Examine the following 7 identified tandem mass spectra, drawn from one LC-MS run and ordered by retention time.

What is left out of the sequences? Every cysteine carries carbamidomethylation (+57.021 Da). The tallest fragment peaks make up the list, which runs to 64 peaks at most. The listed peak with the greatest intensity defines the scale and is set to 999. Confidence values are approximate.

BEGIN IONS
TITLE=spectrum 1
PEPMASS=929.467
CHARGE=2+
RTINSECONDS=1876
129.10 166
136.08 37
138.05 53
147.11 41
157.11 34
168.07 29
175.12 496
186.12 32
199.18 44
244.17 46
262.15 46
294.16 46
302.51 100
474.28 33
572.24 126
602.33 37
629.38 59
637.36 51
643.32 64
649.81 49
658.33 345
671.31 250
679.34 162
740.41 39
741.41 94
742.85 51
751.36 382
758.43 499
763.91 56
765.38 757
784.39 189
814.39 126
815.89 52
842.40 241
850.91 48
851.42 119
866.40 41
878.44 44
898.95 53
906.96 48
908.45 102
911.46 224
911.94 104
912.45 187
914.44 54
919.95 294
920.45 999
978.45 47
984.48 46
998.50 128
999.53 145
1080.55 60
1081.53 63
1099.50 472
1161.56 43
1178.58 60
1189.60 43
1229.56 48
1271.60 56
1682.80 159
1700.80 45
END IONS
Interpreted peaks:
  175.12 y(1)
  629.38 y(5)
  758.43 y(6)
  1178.58 y(10)
  658.33 y(11)(2+)
  751.36 y(13)(2+)
  815.89 y(14)(2+)
  679.34 b(6)
  842.40 b(7)
  984.48 b(9)
  1099.50 b(10)
  1682.80 b(15)
  157.11 y(1)-H2O
  740.41 y(6)-H2O
  741.41 y(6)-NH3
  998.50 y(9)-NH3
  1161.56 y(10)-NH3
  649.81 y(11)-NH3(2+)
  742.85 y(13)-NH3(2+)
  199.18 a(2)
  919.95 precursor-H2O(2+)
  920.45 precursor-NH3(2+)
  136.08 Imm-Y
Hits:
1. LIEGEHYAADEVAQRR selected as M+1 (99%)
Elemental formula: C79H125N25O27; Measured neutral mass: 1856.919 Da (M+1 peak)

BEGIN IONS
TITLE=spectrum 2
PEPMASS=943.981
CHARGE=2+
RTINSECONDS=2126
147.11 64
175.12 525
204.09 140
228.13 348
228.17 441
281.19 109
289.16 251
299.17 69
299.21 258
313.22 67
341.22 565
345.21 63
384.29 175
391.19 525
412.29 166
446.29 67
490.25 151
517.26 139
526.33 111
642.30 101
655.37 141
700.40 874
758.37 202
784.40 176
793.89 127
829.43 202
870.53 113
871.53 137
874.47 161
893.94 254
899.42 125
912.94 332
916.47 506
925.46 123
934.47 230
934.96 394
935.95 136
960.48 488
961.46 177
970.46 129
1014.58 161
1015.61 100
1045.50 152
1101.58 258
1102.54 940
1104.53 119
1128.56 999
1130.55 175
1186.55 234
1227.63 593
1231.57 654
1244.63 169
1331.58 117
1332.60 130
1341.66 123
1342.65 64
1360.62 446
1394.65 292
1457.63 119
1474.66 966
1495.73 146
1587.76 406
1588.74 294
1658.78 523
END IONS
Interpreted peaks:
  175.12 y(1)
  391.19 y(3)
  490.25 y(4)
  700.40 y(6)
  829.43 y(7)
  916.47 y(8)
  1045.50 y(9)
  1102.54 y(10)
  1231.57 y(11)
  1360.62 y(12)
  1474.66 y(13)
  1587.76 y(14)
  1658.78 y(15)
  893.94 y(16)(2+)
  228.17 b(2)
  299.21 b(3)
  412.29 b(4)
  526.33 b(5)
  655.37 b(6)
  970.46 b(9)
  1186.55 b(11)
  642.30 b(12)(2+)
  1495.73 b(14)
  1457.63 y(13)-NH3
  281.19 b(3)-H2O
  384.29 a(4)
  934.47 precursor-H2O(2+)
  934.96 precursor-NH3(2+)
  228.13 internal IN
  299.17 internal AIN
  313.22 internal KAI
Hits:
1. VKAINEEGESEPLVTDR selected as M+1 (99%)
Elemental formula: C79H132N22O31; Measured neutral mass: 1885.947 Da (M+1 peak)

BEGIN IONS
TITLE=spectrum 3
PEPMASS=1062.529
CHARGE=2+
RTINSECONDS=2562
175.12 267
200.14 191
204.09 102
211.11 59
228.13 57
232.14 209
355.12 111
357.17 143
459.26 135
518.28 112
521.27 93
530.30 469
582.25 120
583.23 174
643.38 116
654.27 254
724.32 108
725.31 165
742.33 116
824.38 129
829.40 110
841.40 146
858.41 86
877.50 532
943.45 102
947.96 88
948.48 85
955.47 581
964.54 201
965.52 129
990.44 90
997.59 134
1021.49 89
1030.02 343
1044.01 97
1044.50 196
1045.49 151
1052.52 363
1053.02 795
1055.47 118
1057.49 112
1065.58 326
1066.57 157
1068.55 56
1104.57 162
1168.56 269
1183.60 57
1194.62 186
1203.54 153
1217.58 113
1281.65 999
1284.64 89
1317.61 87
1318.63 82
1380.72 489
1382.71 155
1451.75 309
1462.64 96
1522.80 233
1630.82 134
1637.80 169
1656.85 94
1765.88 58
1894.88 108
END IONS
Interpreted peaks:
  175.12 y(1)
  232.14 y(2)
  459.26 y(4)
  530.30 y(5)
  643.38 y(6)
  877.50 y(8)
  964.54 y(9)
  1065.58 y(10)
  1194.62 y(11)
  1281.65 y(12)
  1380.72 y(13)
  1451.75 y(14)
  1522.80 y(15)
  1637.80 y(16)
  1765.88 y(17)
  947.96 y(18)(2+)
  228.13 b(2)
  357.17 b(3)
  742.33 b(7)
  841.40 b(8)
  1057.49 b(10)
  211.11 b(2)-NH3
  582.25 b(5)-H2O
  583.23 b(5)-NH3
  654.27 b(6)-NH3
  724.32 b(7)-H2O
  725.31 b(7)-NH3
  824.38 b(8)-NH3
  1462.64 b(14)-NH3
  200.14 a(2)
  1052.52 precursor-H2O(2+)
  1053.02 precursor-NH3(2+)
Hits:
1. QVEQDAAVSETSPHIANIGR selected as M+2 (99%)
Elemental formula: C88H144N28O33; Measured neutral mass: 2123.043 Da (M+2 peak)

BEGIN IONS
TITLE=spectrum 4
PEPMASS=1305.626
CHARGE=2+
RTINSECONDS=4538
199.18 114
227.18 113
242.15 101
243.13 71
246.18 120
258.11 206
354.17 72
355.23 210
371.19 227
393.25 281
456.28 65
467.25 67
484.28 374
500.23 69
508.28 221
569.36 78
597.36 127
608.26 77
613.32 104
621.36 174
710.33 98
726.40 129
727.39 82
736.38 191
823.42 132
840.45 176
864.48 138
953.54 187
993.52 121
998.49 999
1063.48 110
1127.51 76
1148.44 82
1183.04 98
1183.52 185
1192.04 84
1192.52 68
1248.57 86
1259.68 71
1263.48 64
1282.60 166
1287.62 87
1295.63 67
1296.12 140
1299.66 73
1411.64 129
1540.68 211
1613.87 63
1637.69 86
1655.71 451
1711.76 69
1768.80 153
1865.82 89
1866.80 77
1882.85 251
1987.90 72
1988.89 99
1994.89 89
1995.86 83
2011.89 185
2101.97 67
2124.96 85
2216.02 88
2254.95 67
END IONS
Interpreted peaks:
  246.18 y(2)
  393.25 y(3)
  508.28 y(4)
  621.36 y(5)
  736.38 y(6)
  864.48 y(7)
  993.52 y(8)
  1282.60 y(10)
  1411.64 y(11)
  1540.68 y(12)
  1655.71 y(13)
  1768.80 y(14)
  1882.85 y(15)
  2011.89 y(16)
  2124.96 y(17)
  1127.51 y(18)(2+)
  227.18 b(2)
  355.23 b(3)
  484.28 b(4)
  597.36 b(5)
  726.40 b(6)
  840.45 b(7)
  953.54 b(8)
  1637.69 y(13)-H2O
  1865.82 y(15)-NH3
  467.25 b(4)-NH3
  823.42 b(7)-NH3
  199.18 a(2)
  456.28 a(4)
  569.36 a(5)
  242.15 internal LQ
  243.13 internal EL
  258.11 internal QE
  371.19 internal LQE
  500.23 internal QELE
Hits:
1. ILQELENIDEECEEKDIDFVK selected as M+2 (99%)
Elemental formula: C112H178N26O43S; Taxon: Nasonia vitripennis; Measured neutral mass: 2609.237 Da (M+2 peak)

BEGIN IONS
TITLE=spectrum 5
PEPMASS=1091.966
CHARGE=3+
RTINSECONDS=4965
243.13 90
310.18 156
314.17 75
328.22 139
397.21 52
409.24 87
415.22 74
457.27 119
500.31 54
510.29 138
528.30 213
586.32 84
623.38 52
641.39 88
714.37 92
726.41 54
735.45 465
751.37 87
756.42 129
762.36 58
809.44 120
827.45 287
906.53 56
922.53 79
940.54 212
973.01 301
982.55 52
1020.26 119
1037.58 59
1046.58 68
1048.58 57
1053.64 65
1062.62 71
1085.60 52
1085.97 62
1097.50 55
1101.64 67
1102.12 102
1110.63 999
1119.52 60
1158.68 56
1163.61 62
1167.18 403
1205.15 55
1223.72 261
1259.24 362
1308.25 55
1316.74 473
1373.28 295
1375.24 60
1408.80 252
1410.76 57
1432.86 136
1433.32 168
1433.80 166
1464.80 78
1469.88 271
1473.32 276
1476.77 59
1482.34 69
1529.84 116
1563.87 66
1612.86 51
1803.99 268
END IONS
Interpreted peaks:
  310.18 y(2)
  409.24 y(3)
  1469.88 y(12)
  735.45 y(12)(2+)
  1110.63 y(19)(2+)
  1167.18 y(20)(2+)
  1223.72 y(21)(2+)
  1259.24 y(22)(2+)
  1316.74 y(23)(2+)
  1373.28 y(24)(2+)
  1408.80 y(25)(2+)
  1473.32 y(26)(2+)
  982.55 y(26)(3+)
  1529.84 y(27)(2+)
  328.22 b(3)
  457.27 b(4)
  528.30 b(5)
  641.39 b(6)
  756.42 b(7)
  827.45 b(8)
  940.54 b(9)
  1053.64 b(10)
  1803.99 b(17)
  1482.34 b(27)(2+)
  1563.87 b(28)(2+)
  1101.64 y(19)-H2O(2+)
  1102.12 y(19)-NH3(2+)
  1158.68 y(20)-NH3(2+)
  1308.25 y(23)-NH3(2+)
  1464.80 y(26)-NH3(2+)
  510.29 b(5)-H2O
  623.38 b(6)-H2O
  809.44 b(8)-H2O
  922.53 b(9)-H2O
  1062.62 b(20)-H2O(2+)
  500.31 a(5)
  1085.60 precursor-H2O(3+)
  1085.97 precursor-NH3(3+)
  243.13 internal IE
  314.17 internal IEA
Hits:
1. TLIEALDAILPPSRPTDKPLRLPLQDVYK selected as M+1 (90%)
Elemental formula: C150H250N38O43; Taxon: Nasonia vitripennis; Measured neutral mass: 3272.876 Da (M+1 peak)

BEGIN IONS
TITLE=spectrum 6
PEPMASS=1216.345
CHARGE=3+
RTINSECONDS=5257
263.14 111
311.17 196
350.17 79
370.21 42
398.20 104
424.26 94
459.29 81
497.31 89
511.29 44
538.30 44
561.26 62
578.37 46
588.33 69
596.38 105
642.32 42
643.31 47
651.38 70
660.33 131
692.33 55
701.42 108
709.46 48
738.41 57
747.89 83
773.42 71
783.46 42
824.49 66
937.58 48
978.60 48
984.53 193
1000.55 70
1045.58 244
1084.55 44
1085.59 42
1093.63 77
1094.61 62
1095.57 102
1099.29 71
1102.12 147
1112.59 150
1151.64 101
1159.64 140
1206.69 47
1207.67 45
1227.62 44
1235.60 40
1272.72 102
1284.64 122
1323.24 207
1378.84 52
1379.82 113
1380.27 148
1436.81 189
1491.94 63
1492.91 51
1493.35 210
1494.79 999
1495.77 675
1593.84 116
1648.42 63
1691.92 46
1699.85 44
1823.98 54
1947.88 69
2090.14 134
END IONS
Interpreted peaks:
  459.29 y(4)
  588.33 y(5)
  701.42 y(6)
  984.53 y(9)
  1112.59 y(10)
  1227.62 y(11)
  1284.64 y(12)
  1494.79 y(14)
  747.89 y(14)(2+)
  1593.84 y(15)
  2090.14 y(20)
  1045.58 y(20)(2+)
  1102.12 y(21)(2+)
  1159.64 y(22)(2+)
  1272.72 y(24)(2+)
  1323.24 y(25)(2+)
  1436.81 y(27)(2+)
  1493.35 y(28)(2+)
  1648.42 y(31)(2+)
  1099.29 y(31)(3+)
  1691.92 y(32)(2+)
  263.14 b(2)
  350.17 b(3)
  561.26 b(5)
  660.33 b(6)
  773.42 b(7)
  1000.55 b(9)
  1095.57 y(10)-NH3
  1207.67 y(23)-NH3(2+)
  642.32 b(6)-H2O
  643.31 b(6)-NH3
  1084.55 b(10)-NH3
  311.17 internal PNV
  398.20 internal SPNV
  424.26 internal PNVL
  538.30 internal PNVLN
  596.38 internal PGLTKV
  651.38 internal PNVLNL
Hits:
1. VYSPNVLNLTLIDLPGLTKVPIGDQPADIEAQIK selected as M+2 (99%)
Elemental formula: C166H274N40O51; Measured neutral mass: 3646.013 Da (M+2 peak)

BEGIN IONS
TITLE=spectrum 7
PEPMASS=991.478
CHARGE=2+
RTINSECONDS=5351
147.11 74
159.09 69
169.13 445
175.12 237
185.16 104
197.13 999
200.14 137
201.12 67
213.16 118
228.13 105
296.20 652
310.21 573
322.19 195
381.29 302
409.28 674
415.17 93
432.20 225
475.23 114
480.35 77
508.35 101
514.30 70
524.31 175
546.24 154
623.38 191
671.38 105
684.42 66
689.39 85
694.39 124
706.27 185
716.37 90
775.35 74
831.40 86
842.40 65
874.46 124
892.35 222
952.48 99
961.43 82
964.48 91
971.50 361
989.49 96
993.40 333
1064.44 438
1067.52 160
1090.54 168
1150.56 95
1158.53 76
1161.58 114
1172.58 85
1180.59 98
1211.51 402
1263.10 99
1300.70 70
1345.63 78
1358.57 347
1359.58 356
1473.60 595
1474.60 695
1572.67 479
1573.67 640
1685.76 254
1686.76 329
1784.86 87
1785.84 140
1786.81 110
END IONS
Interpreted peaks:
  175.12 y(1)
  432.20 y(3)
  546.24 y(4)
  706.27 y(5)
  892.35 y(6)
  993.40 y(7)
  1064.44 y(8)
  1211.51 y(9)
  1358.57 y(10)
  1473.60 y(11)
  1572.67 y(12)
  1685.76 y(13)
  197.13 b(2)
  296.20 b(3)
  409.28 b(4)
  508.35 b(5)
  623.38 b(6)
  415.17 y(3)-NH3
  169.13 a(2)
  381.29 a(4)
  480.35 a(5)
  185.16 internal VI-CO
  213.16 internal VI
  310.21 internal PVI
  524.31 internal PVIVD
  159.09 Imm-W
  1359.58 y(10) isotope
  1474.60 y(11) isotope
  1573.67 y(12) isotope
  1686.76 y(13) isotope
Hits:
1. VPVIVDFFATWCNPCR selected as M+1 (99%)
Elemental formula: C91H133N23O23S2; Taxon: Nasonia vitripennis; Measured neutral mass: 1980.941 Da (M+1 peak)

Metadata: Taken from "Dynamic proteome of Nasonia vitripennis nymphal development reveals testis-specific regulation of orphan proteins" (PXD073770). The specimen is from Nasonia vitripennis. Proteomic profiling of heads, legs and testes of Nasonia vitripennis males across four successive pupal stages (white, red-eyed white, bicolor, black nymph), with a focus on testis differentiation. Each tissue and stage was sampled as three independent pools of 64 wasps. Protease used: trypsin. The data come from Q Exactive HF.